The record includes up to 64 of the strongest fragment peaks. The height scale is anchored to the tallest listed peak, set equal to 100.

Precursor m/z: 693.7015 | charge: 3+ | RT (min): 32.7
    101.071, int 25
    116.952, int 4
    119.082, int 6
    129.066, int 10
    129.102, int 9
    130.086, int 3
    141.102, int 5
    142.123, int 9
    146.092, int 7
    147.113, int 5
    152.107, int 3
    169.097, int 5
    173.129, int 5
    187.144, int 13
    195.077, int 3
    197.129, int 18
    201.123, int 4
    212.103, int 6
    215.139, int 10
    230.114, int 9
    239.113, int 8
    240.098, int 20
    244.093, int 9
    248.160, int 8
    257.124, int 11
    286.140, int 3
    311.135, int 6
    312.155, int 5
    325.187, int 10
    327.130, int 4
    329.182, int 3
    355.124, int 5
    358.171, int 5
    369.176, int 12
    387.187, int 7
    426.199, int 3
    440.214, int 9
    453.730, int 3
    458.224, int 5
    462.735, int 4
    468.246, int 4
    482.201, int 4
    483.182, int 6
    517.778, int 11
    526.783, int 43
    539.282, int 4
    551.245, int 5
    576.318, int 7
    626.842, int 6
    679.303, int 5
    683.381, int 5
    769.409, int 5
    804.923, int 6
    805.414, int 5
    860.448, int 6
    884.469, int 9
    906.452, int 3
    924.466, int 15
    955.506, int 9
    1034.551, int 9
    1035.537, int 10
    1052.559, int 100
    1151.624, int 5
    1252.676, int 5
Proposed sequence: LTQQAGDLTVPAGGQRTHTK (prob. 99%)
Modifications: none
Error: -2.0 ppm
Explained intensity: 74%
Bonds covered: 11 of 19
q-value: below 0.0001
Protein's organism: Mus musculus
Order taken from the database: L1-T2, G6-D7, G13-H18
Fragment ions: y1 at 147.113, y2 at 248.160, y8 at 884.469, y9 at 955.506, y10 at 1052.559, y10++ at 526.783, y11 at 1151.624, y11++ at 576.318, y12++ at 626.842, y13++ at 683.381, y15++ at 769.409, y16++ at 804.923, b2 at 215.139, y1-H2O at 129.102, y1-NH3 at 130.086, y10-H2O at 1034.551, y10-NH3 at 1035.537, y10-H2O++ at 517.778, y17-NH3++ at 860.448, y18-NH3++ at 924.466, b2-H2O at 197.129, b3-H2O at 325.187, a2 at 187.144, internal AG at 129.066, internal PA-CO at 141.102, internal PA at 169.097, internal TV-CO at 173.129, internal TV at 201.123, internal TQ-H2O at 212.103, internal TQ at 230.114, internal TH at 239.113, internal AGD at 244.093, internal QQ at 257.124, internal GDL at 286.140, internal TQQ at 358.171, internal GDLT at 387.187, imm(Q) at 101.071

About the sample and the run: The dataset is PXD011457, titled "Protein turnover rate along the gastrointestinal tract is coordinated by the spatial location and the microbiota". Origin (species): Mus musculus. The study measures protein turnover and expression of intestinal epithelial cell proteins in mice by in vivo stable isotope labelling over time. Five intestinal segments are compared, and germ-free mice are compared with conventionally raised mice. The proteins were cleaved with trypsin. Peptides were fragmented with HCD.